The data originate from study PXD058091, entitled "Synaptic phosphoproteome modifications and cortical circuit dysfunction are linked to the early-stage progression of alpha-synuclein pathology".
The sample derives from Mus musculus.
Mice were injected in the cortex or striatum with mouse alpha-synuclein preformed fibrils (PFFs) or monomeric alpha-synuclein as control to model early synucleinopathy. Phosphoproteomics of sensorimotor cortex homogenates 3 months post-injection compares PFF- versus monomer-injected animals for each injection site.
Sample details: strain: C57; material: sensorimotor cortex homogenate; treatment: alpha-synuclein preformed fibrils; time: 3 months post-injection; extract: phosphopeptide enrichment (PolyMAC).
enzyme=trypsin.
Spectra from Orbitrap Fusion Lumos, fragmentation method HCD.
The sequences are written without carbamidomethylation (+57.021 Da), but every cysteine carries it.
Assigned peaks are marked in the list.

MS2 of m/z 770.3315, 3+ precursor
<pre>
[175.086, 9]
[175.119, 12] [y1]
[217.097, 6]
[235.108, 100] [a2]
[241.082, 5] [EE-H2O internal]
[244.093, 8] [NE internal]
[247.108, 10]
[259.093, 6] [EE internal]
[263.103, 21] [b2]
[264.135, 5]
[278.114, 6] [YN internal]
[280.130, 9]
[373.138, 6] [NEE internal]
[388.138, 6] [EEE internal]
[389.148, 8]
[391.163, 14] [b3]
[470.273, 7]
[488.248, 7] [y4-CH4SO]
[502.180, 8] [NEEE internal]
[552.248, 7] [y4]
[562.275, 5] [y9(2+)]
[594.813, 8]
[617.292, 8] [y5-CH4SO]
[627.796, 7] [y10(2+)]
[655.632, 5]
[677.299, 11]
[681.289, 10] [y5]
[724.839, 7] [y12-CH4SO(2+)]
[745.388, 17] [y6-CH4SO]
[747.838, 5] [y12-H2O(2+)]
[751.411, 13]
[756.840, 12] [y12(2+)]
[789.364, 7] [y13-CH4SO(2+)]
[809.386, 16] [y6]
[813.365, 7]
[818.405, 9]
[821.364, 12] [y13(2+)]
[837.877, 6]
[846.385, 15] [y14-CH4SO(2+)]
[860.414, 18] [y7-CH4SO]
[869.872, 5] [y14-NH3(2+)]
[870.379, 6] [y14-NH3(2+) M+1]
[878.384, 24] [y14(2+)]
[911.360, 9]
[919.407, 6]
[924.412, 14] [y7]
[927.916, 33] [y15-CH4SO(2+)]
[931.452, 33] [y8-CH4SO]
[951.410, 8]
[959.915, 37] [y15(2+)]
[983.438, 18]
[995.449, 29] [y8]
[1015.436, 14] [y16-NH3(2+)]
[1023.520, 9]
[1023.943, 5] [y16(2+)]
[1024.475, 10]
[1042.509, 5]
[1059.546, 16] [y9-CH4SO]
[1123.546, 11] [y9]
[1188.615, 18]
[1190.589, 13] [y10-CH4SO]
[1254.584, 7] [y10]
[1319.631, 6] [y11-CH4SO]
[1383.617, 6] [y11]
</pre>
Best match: DFQYNEEEMKADKEEM(ox)TR
Confidence: 0.99
Mods: oxidation on M16; Elemental formula: C95H145N25O38S2; Precursor mass error: +4.5 ppm; Source protein: V-type proton ATPase subunit C 1 (Atp6v1c1, Q9Z1G3); Position in protein: 250-267; Species: Mus musculus; Precursor neutral mass: 2307.973 Da; Order not shown by the fragments: D1-F2, E15-T17